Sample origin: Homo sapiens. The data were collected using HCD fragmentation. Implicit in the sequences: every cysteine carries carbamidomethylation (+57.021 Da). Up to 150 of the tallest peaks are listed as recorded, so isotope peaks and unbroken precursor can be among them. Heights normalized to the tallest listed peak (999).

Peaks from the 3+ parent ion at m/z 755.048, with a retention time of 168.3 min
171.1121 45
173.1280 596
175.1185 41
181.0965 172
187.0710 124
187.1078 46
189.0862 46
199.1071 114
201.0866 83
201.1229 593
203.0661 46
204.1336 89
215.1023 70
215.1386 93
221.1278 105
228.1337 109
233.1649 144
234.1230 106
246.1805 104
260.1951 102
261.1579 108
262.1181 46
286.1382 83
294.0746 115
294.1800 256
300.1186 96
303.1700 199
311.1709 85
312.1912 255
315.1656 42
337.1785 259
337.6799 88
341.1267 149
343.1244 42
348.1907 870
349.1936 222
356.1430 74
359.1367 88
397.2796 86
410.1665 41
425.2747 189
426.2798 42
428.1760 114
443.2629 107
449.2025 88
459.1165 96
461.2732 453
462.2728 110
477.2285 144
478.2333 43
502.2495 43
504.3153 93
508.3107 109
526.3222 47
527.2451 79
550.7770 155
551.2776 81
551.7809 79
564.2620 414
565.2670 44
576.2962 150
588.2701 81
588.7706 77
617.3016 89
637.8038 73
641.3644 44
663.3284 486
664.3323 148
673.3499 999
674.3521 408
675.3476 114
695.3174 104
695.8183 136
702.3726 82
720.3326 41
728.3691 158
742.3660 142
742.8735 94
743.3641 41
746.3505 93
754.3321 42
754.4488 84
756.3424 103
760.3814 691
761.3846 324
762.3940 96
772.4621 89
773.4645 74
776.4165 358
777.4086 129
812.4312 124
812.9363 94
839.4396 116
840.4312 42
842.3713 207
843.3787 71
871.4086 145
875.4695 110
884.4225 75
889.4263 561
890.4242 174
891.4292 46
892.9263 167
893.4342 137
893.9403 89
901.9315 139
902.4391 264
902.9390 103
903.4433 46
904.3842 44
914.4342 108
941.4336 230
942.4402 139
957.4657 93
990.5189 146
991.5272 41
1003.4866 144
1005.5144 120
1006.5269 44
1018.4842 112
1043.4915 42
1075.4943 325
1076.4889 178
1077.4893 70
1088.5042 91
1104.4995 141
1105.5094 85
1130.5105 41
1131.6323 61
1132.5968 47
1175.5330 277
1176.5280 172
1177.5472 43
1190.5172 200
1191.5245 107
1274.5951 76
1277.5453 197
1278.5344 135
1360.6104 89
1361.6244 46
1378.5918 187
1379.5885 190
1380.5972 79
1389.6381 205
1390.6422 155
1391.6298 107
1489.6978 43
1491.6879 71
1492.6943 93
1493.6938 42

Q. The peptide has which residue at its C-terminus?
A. K = lysine.

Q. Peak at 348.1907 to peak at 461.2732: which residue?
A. Gap: 113.0825 | Match: leucine or isoleucine (L/I) | Residue mass: 113.0841

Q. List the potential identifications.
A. SLFLPTLLTSDGEESPDSQVK
Posterior probability: 99%

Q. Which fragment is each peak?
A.
171.1121,int PT-CO
173.1280,a2
181.0965,int PT-H2O
187.0710,int GE
189.0862,int TS
199.1071,int PT
201.1229,b2
203.0661,int SD
215.1386,int TL
228.1337,int QV
233.1649,int LF-CO
246.1805,y2
261.1579,int LF
294.1800,int LPT-H2O
300.1186,int SPD
312.1912,int LPT
315.1656,int SQV
337.1785,y6^2+
337.6799,y6^2+ M+1
348.1907,b3
349.1936,b3 M+1
425.2747,int LPTL
426.2798,int LPTL M+1
428.1760,int PDSQ
443.2629,b4-H2O
461.2732,b4
462.2728,b4 M+1
526.3222,int PTLLT
527.2451,int PDSQV
576.2962,y5
641.3644,b6-H2O
673.3499,y6
674.3521,y6 M+1
742.3660,y7-H2O
743.3641,y7-H2O M+1
746.3505,y14^2+
760.3814,y7
761.3846,y7 M+1
762.3940,y7 M+2
772.4621,b7
773.4645,b7 M+1
871.4086,y8-H2O
889.4263,y8
890.4242,y8 M+1
891.4292,y8 M+2
892.9263,y17-H2O^2+
893.4342,y17-H2O^2+ M+1
893.9403,y17-H2O^2+ M+2
901.9315,y17^2+
902.4391,y17^2+ M+1
902.9390,y17^2+ M+2
903.4433,y17^2+ M+3
1075.4943,y10
1076.4889,y10 M+1
1077.4893,y10 M+2
1190.5172,y11
1191.5245,y11 M+1
1277.5453,y12
1378.5918,y13
1379.5885,y13 M+1
1380.5972,y13 M+2
1491.6879,y14
1492.6943,y14 M+1
1493.6938,y14 M+2